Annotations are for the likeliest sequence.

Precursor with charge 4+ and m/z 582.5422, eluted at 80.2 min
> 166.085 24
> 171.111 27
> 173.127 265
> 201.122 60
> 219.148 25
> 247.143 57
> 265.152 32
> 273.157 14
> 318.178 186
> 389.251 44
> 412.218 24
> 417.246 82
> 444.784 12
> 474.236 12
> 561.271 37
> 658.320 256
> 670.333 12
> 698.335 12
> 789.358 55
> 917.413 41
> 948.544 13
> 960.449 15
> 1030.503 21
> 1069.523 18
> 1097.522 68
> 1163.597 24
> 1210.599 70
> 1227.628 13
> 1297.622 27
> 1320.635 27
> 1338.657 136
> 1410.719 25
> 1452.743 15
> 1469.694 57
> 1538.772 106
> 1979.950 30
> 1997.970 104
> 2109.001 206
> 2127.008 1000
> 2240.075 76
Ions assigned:
474.24  y5
561.27  y6
658.32  y7
789.36  y8
917.41  y9
1030.50  y10
1997.97  y17
2127.01  y18
2240.08  y19
201.12  b2
1297.62  b10
1410.72  b11
1538.77  b12
1979.95  y17-H2O
2109.00  y18-H2O
173.13  a2
Peptide call: SLENFWRNIHLQMPSGRGGQ
Confidence in the match: 0.90
Modifications: none; Molecular formula: C101H155N33O29S; Theoretical neutral mass: 2326.1389 Da; Cleavages seen: 9 of 19; Protein: Neuropeptide-Like Protein (nlp-50, Q20295); Residues: 37-56; Organism: Caenorhabditis elegans; Measured neutral mass: 2326.140 Da; Order not shown by the fragments: N4-H10, G16-Q20

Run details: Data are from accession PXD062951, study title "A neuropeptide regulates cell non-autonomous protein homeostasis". This one is from Caenorhabditis elegans. Conditions of this sample: material: whole worms (adult hermaphrodites); time: day 2 of adulthood; medium: liquid culture with E. coli OP50; extract: methanol/water/acetic acid peptide extract, delipidated, size-excluded, C18 desalted. Measurement was carried out with no protease digestion. Instrument | Q Exactive.